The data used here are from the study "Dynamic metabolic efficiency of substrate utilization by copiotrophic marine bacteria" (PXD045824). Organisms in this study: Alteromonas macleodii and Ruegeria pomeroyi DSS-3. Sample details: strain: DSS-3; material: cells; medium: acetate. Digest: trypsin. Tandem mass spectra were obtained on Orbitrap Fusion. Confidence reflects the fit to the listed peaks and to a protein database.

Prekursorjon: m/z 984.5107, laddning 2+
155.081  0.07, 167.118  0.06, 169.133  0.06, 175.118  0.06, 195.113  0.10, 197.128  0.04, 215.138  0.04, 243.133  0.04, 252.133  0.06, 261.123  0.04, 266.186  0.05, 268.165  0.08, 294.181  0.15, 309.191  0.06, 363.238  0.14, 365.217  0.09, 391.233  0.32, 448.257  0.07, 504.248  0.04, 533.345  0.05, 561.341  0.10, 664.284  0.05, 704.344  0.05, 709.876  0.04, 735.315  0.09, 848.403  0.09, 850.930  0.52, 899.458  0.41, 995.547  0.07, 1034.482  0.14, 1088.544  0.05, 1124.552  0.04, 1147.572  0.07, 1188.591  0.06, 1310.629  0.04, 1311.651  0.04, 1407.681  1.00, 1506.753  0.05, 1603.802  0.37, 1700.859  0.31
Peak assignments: 175.118 = y1, 504.248 = y5, 664.284 = y6, 735.315 = y7, 848.403 = y8, 1034.482 = y9, 1147.572 = y10, 1310.629 = y11, 1407.681 = y12, 704.344 = y12(2+), 1506.753 = y13, 1603.802 = y14, 1700.859 = y15, 850.930 = y15(2+), 899.458 = y16(2+), 268.165 = b3, 365.217 = b4, 561.341 = b6, 533.345 = a6, 155.081 = int(GP), 167.118 = int(PP-28), 169.133 = int(PV-28), 195.113 = int(PP), 197.128 = int(PV), 252.133 = int(GPP), 261.123 = int(PY), 294.181 = int(PPV), 391.233 = int(PPPV)
Peptide matches:
1) LGPPPVPYLWLAC(cam)GSQGR [confident]
Chemical formula: C91H138N24O23S | Monoisotopic mass: 1967.0087 Da | Mass error: -1.0 ppm | Bond coverage: 13 of 17 | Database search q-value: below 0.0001 | From protein: Nucleotidyltransferase/CBS/cyclic nucleotide-binding domain protein (SPO1809, Q5LSF9) | Position in protein: 328-345 | Protein's organism: Ruegeria pomeroyi | Precursor neutral mass: 1967.007 Da | Residues whose order the peaks leave open: L1-G2, G14-G17